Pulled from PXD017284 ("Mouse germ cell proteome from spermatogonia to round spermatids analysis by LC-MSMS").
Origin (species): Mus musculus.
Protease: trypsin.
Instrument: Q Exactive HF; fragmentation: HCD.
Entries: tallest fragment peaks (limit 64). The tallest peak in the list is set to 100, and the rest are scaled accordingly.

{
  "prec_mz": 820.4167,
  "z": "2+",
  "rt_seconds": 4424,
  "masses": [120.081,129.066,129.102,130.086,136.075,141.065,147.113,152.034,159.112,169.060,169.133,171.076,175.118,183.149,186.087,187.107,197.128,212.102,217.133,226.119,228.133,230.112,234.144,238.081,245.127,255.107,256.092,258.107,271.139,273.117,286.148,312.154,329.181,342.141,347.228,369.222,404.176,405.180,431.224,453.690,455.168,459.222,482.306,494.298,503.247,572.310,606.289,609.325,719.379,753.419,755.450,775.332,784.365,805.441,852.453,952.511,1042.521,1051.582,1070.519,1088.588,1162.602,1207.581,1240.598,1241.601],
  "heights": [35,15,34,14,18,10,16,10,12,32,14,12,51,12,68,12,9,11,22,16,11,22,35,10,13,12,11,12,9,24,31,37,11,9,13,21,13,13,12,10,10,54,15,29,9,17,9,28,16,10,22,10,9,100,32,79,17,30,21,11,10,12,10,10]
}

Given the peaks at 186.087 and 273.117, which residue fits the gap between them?
For a gap of 87.030, the match is serine (S), with residue mass 87.032.

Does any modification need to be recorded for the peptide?
None.

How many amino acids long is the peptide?
15 amino acid residues.

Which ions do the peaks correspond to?
y1+ +K 147.113 | y2+ +S 234.144 | y3+ +I 347.228 | y4+ +F 494.298 | y5+ +D 609.325 | y7+ +PV 805.441 | y8+ +F 952.511 | y9+ +V 1051.582 | b2+ +GQ 186.087 | b3+ +S 273.117 | y1-H2O+ 129.102 | y1-NH3+ 130.086 | y10-NH3+ 1162.602 | b2-NH3+ 169.060 | b3-H2O+ 255.107 | b3-NH3+ 256.092 | b4-H2O+ 342.141 | a3+ 245.127 | internal PV-CO 169.133 | internal PV 197.128 | internal TQ-H2O 212.102 | internal QV 228.133 | internal TQ 230.112 | internal PVD 312.154 | internal TQV 329.181 | internal QSST 404.176 | internal FPVD 459.222 | internal PVDFI 572.310 | imm(F) 120.081

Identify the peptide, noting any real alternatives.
{"GQSSTQVFPVDFISK": "99%"}

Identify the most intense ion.
Identity of m/z 805.441: y7+ - the last 7 residues (PVDFISK), charge 1+.

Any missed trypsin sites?
It has none.